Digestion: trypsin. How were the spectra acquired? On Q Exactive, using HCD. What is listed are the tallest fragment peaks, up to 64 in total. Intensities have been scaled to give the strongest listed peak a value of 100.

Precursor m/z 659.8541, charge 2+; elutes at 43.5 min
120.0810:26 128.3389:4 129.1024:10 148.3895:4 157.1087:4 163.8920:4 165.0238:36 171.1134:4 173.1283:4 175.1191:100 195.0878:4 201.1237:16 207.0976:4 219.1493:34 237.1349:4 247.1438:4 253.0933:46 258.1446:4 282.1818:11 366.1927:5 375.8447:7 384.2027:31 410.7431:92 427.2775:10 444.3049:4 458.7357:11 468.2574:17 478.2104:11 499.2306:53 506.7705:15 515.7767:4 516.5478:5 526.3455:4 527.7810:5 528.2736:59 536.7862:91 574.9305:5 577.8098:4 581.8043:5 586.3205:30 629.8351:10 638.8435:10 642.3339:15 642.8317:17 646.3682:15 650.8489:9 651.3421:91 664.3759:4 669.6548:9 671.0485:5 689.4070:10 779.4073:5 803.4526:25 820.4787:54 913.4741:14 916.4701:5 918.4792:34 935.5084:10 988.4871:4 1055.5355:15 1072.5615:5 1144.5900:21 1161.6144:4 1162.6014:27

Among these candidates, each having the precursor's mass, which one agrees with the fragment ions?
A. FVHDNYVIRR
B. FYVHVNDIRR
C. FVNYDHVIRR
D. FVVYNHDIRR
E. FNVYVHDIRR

Best fit: A

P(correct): 0.99
Peak annotations: 120.0810 is F immonium, 157.1087 is y1-H2O, 175.1191 is y1, 219.1493 is a2, 237.1349 is internal VH, 247.1438 is b2, 253.0933 is internal HD, 366.1927 is b3-H2O, 384.2027 is b3, 410.7431 is y6²⁺, 427.2775 is y3-NH3, 444.3049 is y3, 468.2574 is y7²⁺, 499.2306 is b4, 526.3455 is y4-NH3, 527.7810 is y8-H2O²⁺, 528.2736 is y8-NH3²⁺, 536.7862 is y8²⁺, 577.8098 is y9-NH3²⁺, 586.3205 is y9²⁺, 650.8489 is precursor-H2O²⁺, 651.3421 is precursor-NH3²⁺, 689.4070 is y5-NH3, 803.4526 is y6-NH3, 820.4787 is y6, 918.4792 is y7-NH3, 935.5084 is y7, 988.4871 is b8, 1055.5355 is y8-NH3, 1072.5615 is y8, 1144.5900 is b9